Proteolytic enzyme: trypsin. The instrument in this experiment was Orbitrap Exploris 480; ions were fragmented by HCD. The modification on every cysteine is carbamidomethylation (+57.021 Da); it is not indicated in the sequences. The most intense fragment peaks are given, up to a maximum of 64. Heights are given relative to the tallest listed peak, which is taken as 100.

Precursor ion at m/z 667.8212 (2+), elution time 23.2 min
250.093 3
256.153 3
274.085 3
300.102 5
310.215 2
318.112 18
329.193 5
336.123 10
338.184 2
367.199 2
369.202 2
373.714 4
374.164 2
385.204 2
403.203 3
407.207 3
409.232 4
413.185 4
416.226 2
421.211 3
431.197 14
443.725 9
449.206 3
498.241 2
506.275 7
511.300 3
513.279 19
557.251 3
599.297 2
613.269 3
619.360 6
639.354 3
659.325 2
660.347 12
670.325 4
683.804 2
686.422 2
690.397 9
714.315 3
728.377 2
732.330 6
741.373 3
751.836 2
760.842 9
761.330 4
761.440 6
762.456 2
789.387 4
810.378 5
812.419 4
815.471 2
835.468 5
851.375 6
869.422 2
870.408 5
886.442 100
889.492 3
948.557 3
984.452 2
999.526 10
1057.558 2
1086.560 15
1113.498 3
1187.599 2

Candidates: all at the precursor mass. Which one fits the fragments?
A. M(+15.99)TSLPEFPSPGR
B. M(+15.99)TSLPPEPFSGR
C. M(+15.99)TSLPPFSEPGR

Answer: A

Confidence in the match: near certain, 99%
Annotation: 329.193 [y3], 416.226 [y4], 513.279 [y5], 660.347 [y6], 789.387 [y7], 886.442 [y8], 443.725 [y8(2+)], 999.526 [y9], 1086.560 [y10], 1187.599 [y11], 336.123 [b3], 449.206 [b4], 869.422 [y8-NH3], 318.112 [b3-H2O], 431.197 [b4-H2O], 421.211 [a4]
Probably mixed in: SGVAHFAAENEQAAIVMTR (3+, m/z 668.00): 407.207 [y3], 506.275 [y4], 599.297 [b6], 619.360 [y5], 690.397 [y6], 741.373 [b8], 870.408 [b9], 889.492 [y8], 984.452 [b10], 1113.498 [b11]